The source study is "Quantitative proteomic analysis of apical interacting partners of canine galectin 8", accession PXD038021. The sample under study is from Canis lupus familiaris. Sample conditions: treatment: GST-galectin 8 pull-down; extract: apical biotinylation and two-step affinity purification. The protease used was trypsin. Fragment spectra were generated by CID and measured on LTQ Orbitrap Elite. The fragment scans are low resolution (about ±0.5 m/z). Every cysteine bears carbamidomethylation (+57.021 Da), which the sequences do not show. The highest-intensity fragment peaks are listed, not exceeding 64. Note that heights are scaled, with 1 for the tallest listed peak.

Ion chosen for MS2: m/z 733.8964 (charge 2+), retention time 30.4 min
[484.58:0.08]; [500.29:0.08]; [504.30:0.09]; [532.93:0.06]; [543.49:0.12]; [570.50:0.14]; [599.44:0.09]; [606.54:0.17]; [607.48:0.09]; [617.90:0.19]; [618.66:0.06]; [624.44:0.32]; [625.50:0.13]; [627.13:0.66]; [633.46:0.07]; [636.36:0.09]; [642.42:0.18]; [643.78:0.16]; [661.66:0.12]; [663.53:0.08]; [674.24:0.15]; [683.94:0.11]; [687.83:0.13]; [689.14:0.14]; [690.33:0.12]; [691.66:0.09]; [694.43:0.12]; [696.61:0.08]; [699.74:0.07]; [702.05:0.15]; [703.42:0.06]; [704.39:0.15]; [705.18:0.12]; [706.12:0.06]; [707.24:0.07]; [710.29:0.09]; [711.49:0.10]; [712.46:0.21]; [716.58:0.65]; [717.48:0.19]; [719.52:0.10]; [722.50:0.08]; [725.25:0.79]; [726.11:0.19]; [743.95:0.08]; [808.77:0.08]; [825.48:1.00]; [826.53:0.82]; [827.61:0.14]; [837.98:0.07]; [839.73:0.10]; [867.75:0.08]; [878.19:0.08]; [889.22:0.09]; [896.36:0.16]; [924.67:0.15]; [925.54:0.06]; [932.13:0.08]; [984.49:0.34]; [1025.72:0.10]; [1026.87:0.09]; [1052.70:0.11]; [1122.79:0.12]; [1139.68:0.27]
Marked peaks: 500.29 [y4] | 599.44 [y5 +V] | 825.48 [y7 +PE] | 924.67 [y8 +V] | 1025.72 [y9 +T] | 1139.68 [y10 +N] | 570.50 [y10++] | 627.13 [y11++ +I] | 543.49 [b5] | 642.42 [b6 +V] | 624.44 [b6-H2O] | 722.50 [b7-NH3] | 725.25 [precursor-H2O++] | 625.50 [b6-H2O iso1] | 925.54 [y8 iso1]
Proposed peptides:
1) TIINTVPEVHSEK	99%
Formula: C64H107N17O22
Theoretical neutral mass: 1465.7777 Da
Mass error: +0.4 ppm
Cleavages seen: 7 of 12
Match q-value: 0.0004
Protein's organism: Canis lupus
Measured neutral mass: 1465.778 Da